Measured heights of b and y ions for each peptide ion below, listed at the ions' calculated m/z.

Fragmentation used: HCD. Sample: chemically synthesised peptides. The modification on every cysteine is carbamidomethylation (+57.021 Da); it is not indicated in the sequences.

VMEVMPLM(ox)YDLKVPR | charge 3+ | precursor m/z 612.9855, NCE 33
175.119 4 y_1
231.116 31 b_2
272.172 23 y_2
306.713 3 y_5^2+
360.159 37 b_3
371.240 13 y_3
445.758 2 y_7^2+
459.227 3 b_4
499.335 8 y_4
519.276 14 y_8^2+
575.818 10 y_9^2+
612.419 18 y_5
624.344 100 y_10^2+
689.865 34 y_11^2+
727.446 11 y_6
739.399 12 y_12^2+
803.920 5 y_13^2+
890.509 23 y_7
1037.545 11 y_8
1150.629 5 y_9
1247.682 18 y_10
1378.722 2 y_11

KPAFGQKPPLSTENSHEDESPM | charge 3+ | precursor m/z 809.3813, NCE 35
150.058 4 y_1
226.155 8 b_2
247.111 100 y_2
297.192 4 b_3
334.143 8 y_3
427.748 6 b_8^2+
444.261 5 b_4
476.274 2 b_9^2+
532.816 4 b_10^2+
576.332 1 b_11^2+
629.341 19 b_6
691.377 1 b_13^2+
757.436 16 b_7
791.915 2 b_15^2+
854.488 2 b_8
860.444 3 b_16^2+
924.966 3 b_17^2+
982.479 5 b_18^2+
1047.000 2 b_19^2+
1090.516 4 b_20^2+

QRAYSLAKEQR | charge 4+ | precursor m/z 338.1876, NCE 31
175.119 32 y_1
280.661 19 y_4^2+
285.167 11 b_2
303.178 58 y_2
303.653 3 b_5^2+
316.180 12 y_5^2+
356.204 8 b_3
360.195 5 b_6^2+
432.220 100 y_3
519.267 16 b_4
560.315 49 y_4
606.299 22 b_5
631.352 18 y_5
719.383 5 b_6

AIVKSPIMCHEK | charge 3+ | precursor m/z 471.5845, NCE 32
147.113 18 y_1
185.128 55 b_2
207.111 2 y_3^2+
276.155 13 y_2
284.197 7 b_3
287.126 3 y_4^2+
298.692 8 b_6^2+
352.646 11 y_5^2+
409.188 2 y_6^2+
412.292 8 b_4
413.214 39 y_3
457.715 26 y_7^2+
499.324 32 b_5
501.231 26 y_8^2+
565.278 37 y_9^2+
569.299 2 b_10^2+
573.245 56 y_4
596.377 25 b_6
614.812 28 y_10^2+
671.354 3 y_11^2+
704.285 100 y_5
709.461 14 b_7
817.370 14 y_6
914.422 63 y_7
1001.454 70 y_8
1129.549 3 y_9

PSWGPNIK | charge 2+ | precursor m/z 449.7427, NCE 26
147.113 9 y_1
185.092 35 b_2
260.197 4 y_2
357.700 3 y_6^2+
371.171 3 b_3
428.193 3 b_4
471.293 16 y_4
528.314 47 y_5
639.289 7 b_6
714.393 83 y_6
752.373 4 b_7
801.425 100 y_7

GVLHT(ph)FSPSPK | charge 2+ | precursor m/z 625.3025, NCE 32
147.113 33 y_1
157.097 18 b_2
244.166 100 y_2
258.145 9 y_5^2+
331.198 11 y_3
407.240 21 b_4
428.250 30 y_4
490.716 72 y_8^2+
515.282 27 y_5
547.258 42 y_9^2+
588.254 7 b_5
596.792 7 y_10^2+
662.351 31 y_6
822.355 17 b_7
843.365 15 y_7
980.424 16 y_8
1006.439 14 b_9

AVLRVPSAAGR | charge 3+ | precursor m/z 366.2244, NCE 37
171.113 23 b_2
175.119 59 y_1
220.653 5 b_4^2+
232.140 15 y_2
279.653 14 y_6^2+
284.197 2 b_3
303.178 29 y_3
329.188 1 y_7^2+
374.215 34 y_4
407.238 18 y_8^2+
440.298 41 b_4
461.247 53 y_5
463.780 91 y_9^2+
513.314 14 y_10^2+
539.366 9 b_5
558.299 100 y_6
657.368 37 y_7
723.451 4 b_7
794.488 1 b_8

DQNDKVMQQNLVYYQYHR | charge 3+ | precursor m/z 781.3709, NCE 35
175.119 49 y_1
244.093 47 b_2
301.132 5 b_5^2+
312.178 18 y_2
358.136 7 b_3
383.685 7 y_5^2+
416.187 2 b_7^2+
465.217 10 y_6^2+
473.163 12 b_4
475.241 25 y_3
480.216 10 b_8^2+
514.751 3 y_7^2+
544.245 12 b_9^2+
601.258 23 b_5
603.300 30 y_4
657.809 14 b_11^2+
700.326 29 b_6
766.363 52 y_5
831.367 18 b_7
929.426 100 y_6
959.425 13 b_8
1028.495 47 y_7
1087.484 4 b_9
1141.579 10 y_8
1201.527 4 b_10
1255.622 6 y_9

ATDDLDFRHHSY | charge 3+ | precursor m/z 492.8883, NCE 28
173.092 15 b_2
182.081 3 y_1
269.113 4 y_2
406.172 5 y_3
423.704 17 y_6^2+
481.217 3 y_7^2+
537.759 13 y_8^2+
543.231 1 y_4
595.273 21 y_9^2+
652.786 100 y_10^2+
703.310 45 y_11^2+
846.401 4 y_6
961.427 3 y_7